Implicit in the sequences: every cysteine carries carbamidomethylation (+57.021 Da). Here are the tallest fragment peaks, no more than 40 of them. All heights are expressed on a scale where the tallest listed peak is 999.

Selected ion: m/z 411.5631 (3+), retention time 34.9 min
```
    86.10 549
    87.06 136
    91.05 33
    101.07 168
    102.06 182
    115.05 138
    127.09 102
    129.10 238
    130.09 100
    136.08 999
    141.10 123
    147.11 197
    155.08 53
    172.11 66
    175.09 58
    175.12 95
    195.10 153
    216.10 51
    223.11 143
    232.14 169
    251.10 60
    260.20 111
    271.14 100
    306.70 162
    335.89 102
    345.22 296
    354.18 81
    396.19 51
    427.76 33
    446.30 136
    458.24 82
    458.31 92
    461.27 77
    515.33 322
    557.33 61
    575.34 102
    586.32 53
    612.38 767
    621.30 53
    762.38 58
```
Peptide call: YSQK(gg)PGLLGR
Certainty: very high, 99%
Elemental formula: C54H89N17O16 | Monoisotopic mass: 1231.6673 Da | Precursor error: +0.1 ppm | Intensity explained: 64% | Protein's organism: Mus musculus | Order not fixed by the main ion series: Y1-S2
Peaks accounted for: 86.10 imm(L/I), 101.07 imm(Q), 127.09 internal PG-CO, 136.08 imm(Y), 155.08 internal PG, 175.12 y1, 216.10 internal SQ, 223.11 a2, 232.14 y2, 251.10 b2, 306.70 y6(2+), 345.22 y3, 427.76 y7(2+), 458.24 internal SQK(gg), 458.31 y4, 515.33 y5, 612.38 y6, 621.30 b4

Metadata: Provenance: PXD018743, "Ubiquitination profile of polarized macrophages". The analysed material came from Mus musculus. Conditions of this sample: material: macrophages; treatment: vehicle (PBS); extract: K-ε-GG ubiquitin remnant peptide enrichment. For digestion, trypsin was used. MS2 spectra: HCD, acquired on Q Exactive.